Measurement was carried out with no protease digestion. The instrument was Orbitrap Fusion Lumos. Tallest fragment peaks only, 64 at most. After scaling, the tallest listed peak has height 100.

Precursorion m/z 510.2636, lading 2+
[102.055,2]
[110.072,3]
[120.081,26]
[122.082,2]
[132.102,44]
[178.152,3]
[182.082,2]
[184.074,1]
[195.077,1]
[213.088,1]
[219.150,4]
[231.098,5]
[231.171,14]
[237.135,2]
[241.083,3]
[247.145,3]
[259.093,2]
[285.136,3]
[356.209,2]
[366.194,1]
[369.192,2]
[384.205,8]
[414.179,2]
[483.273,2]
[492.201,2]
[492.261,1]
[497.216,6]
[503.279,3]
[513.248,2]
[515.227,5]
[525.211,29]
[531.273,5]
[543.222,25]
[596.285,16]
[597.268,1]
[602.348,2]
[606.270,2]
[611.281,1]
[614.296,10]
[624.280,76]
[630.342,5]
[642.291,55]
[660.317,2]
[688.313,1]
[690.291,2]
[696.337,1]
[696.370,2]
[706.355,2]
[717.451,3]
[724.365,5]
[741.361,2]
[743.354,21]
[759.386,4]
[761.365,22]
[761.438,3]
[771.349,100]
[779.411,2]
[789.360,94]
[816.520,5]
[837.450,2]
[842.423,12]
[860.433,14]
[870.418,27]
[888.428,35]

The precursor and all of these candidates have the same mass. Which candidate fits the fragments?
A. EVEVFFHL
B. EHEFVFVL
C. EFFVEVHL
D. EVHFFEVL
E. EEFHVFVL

Candidate E, EEFHVFVL.

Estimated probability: 99%
Marked peaks:
102.055	a1
110.072	Imm-H
120.081	Imm-F
132.102	y1
219.150	internal VF-CO
231.098	a2
231.171	y2
237.135	internal HV
241.083	b2-H2O
247.145	internal VF
259.093	b2
285.136	internal FH
384.205	internal FHV
414.179	internal EFH
483.273	internal HVFV
513.248	internal EFHV
515.227	a4
525.211	b4-H2O
531.273	internal FHVF
543.222	b4
614.296	a5
624.280	b5-H2O
642.291	b5
761.365	a6
761.438	y6
771.349	b6-H2O
789.360	b6
860.433	a7
870.418	b7-H2O
888.428	b7